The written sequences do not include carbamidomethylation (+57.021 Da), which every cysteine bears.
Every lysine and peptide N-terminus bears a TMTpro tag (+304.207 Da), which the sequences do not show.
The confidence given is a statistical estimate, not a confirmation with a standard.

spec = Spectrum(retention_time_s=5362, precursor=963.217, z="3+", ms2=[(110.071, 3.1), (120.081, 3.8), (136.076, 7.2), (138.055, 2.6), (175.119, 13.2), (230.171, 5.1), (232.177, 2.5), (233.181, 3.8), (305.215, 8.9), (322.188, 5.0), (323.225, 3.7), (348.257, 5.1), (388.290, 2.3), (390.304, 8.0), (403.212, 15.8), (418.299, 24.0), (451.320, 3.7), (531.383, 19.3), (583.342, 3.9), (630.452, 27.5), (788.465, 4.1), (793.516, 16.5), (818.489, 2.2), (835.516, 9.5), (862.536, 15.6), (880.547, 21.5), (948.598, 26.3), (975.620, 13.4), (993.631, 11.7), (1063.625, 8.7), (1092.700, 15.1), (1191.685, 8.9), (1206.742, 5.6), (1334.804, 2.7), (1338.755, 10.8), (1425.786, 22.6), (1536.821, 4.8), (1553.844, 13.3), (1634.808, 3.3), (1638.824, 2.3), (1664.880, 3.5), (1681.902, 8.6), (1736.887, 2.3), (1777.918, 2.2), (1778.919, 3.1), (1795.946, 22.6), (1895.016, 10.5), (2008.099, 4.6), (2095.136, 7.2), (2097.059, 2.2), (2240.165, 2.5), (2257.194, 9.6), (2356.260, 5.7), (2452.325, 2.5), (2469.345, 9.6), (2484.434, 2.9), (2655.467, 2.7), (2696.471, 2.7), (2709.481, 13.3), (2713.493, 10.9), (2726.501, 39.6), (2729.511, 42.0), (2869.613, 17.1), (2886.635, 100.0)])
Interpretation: ILVYSLVNQQSFQDIKPMR
Confidence: 99%
Monoisotopic mass: 2886.6287 Da
Precursor neutral mass: 2886.629 Da
Termini: one end was not made by the enzyme
Residues whose order the peaks leave open: P17-M18
Ion assignments:
- 175.119: y(1)
- 403.212: y(3)
- 835.516: y(4)
- 948.598: y(5)
- 1063.625: y(6)
- 1191.685: y(7)
- 1338.755: y(8)
- 1425.786: y(9)
- 1553.844: y(10)
- 1681.902: y(11)
- 1795.946: y(12)
- 1895.016: y(13)
- 2008.099: y(14)
- 2095.136: y(15)
- 418.299: b(1)
- 531.383: b(2)
- 630.452: b(3)
- 793.516: b(4)
- 880.547: b(5)
- 993.631: b(6)
- 1092.700: b(7)
- 1206.742: b(8)
- 1334.804: b(9)
- 818.489: y(4)-NH3
- 1536.821: y(10)-NH3
- 1664.880: y(11)-NH3
- 1778.919: y(12)-NH3
- 2240.165: y(16)-H2O
- 2452.325: y(18)-H2O
- 862.536: b(5)-H2O
- 975.620: b(6)-H2O
- 390.304: a(1)
- 120.081: F immonium
- 136.076: Y immonium
- 305.215: cleaved tag

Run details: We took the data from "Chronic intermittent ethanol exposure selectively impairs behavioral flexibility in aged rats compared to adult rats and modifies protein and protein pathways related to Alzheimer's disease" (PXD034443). This sample is of Rattus norvegicus origin. Sample conditions: material: hippocampus; time: aged (70 weeks old at start); tmt mix: ethanol gavage and water gavage rats; fraction: 4. The sample was digested using trypsin. These spectra were measured on Q Exactive HF.